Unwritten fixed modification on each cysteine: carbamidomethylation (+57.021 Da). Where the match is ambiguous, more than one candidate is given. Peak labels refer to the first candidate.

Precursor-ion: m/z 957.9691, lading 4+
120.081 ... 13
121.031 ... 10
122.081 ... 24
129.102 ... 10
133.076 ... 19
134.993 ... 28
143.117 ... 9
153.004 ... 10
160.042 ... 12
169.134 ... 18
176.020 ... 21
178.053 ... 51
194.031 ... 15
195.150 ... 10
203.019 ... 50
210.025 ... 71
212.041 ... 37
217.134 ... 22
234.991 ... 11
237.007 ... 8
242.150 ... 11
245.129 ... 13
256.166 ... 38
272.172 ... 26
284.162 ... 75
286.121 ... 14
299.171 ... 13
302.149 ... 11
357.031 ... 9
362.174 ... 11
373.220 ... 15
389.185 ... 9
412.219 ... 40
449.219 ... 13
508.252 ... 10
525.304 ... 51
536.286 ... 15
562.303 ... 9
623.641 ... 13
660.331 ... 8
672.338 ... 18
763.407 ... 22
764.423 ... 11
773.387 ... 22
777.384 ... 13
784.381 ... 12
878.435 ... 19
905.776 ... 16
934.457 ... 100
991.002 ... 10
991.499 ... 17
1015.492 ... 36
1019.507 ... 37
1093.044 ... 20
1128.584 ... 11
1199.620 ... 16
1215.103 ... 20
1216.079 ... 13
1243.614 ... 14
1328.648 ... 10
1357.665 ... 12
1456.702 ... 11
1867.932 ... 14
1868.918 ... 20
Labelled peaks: 272.172 -> y2, 373.220 -> y3, 536.286 -> y4, 763.407 -> y6, 878.435 -> y7, 1015.492 -> y8, 508.252 -> y8++, 1128.584 -> y9, 1199.620 -> y10, 1328.648 -> y11, 1456.702 -> y12, 1867.932 -> y15, 934.457 -> y15++, 991.002 -> y16++, 1019.507 -> y17++, 1093.044 -> y18++, 1215.103 -> y20++, 1243.614 -> y21++, 1357.665 -> y23++, 284.162 -> b3, 412.219 -> b4, 525.304 -> b5, 672.338 -> b6, 773.387 -> b7, 784.381 -> y13-NH3++, 256.166 -> a3, 217.134 -> PF-CO internal, 242.150 -> LQ internal, 245.129 -> PF internal, 286.121 -> PMG internal, 299.171 -> GLQ internal, 302.149 -> GPF internal, 362.174 -> LM[Oxidation]T internal, 389.185 -> QLM[Oxidation] internal, 449.219 -> GPFF internal, 562.303 -> PFFGL internal, 120.081 -> F immonium, 991.499 -> y16++ 13C
Proposed sequence: [Acetyl]-AGLQLM[Oxidation]TPASSPMGPFFGLPWQQEAIHDNIYTPR 99%
Modifications: acetylation on the N-terminus and oxidation on M6
Chemical formula: C174H258N44O50S2
Mass error: +0.9 ppm
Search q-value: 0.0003
Order not fixed by the main ion series: A1-L3, P8-S11, P12-M13, P15-F16, P20-Q22, N29-I30, P33-R34

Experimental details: The specimen is from Mus musculus. Digested with trypsin. Peptides were fragmented with HCD and the spectra were recorded on Q Exactive HF-X.